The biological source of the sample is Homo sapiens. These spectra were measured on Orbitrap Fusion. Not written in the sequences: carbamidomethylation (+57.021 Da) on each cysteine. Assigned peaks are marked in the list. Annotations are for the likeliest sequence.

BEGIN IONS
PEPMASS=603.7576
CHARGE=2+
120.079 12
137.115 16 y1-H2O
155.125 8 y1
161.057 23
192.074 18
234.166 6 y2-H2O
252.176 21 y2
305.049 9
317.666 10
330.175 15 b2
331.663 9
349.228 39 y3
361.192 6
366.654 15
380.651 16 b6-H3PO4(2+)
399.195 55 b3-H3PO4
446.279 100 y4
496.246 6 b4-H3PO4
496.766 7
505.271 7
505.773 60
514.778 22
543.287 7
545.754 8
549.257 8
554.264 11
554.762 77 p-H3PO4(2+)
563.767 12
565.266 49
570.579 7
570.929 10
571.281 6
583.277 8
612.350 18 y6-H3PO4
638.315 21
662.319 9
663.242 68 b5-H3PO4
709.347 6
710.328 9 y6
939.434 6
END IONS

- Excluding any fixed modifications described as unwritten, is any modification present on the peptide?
  Yes, specifically a heavy SILAC label on R1, phosphorylation on S3, phosphorylation on S5 and a heavy SILAC label on K9.

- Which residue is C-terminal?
  It is lysine (K).

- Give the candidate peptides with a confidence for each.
  R(+10)YS(ph)PS(ph)PPPK(+8)
Conf.: firm, 99%

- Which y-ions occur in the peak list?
  y1, y2, y3, y4 and y6.